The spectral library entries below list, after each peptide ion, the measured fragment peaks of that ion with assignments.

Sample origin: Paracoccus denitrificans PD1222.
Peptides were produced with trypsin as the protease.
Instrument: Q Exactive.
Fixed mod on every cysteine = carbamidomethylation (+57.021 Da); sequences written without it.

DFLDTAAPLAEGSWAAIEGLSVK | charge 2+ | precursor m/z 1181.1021
1) 173.093|3 internal-TA
2) 217.081|4 internal-DT
3) 227.264|3
4) 235.108|12 a2
5) 263.103|16 b2
6) 270.108|4 internal-DTA-H2O
7) 282.182|3 internal-APL
8) 288.119|3 internal-DTA
9) 312.157|3
10) 333.215|5 y3
11) 359.157|8 internal-DTAA
12) 360.226|9
13) 364.341|3
14) 376.187|12 b3
15) 411.226|3 internal-PLAE
16) 456.172|3
17) 491.215|10 b4
18) 503.319|12 y5
19) 587.353|4
20) 592.265|9 b5
21) 632.362|13 y6
22) 645.289|13 b6-H2O
23) 663.298|19 b6
24) 716.323|14 b7-H2O
25) 734.338|20 b7
26) 745.446|11 y7
27) 814.943|3
28) 816.484|10 y8
29) 883.431|4
30) 887.524|8 y9
31) 1007.547|4
32) 1073.602|5 y10
33) 1125.562|3
34) 1217.648|18 y12
35) 1346.699|13 y13
36) 1417.733|13 y14
37) 1627.875|100 y16
38) 1641.779|4
39) 1698.909|20 y17
40) 1769.959|3 y18
P(correct): 99%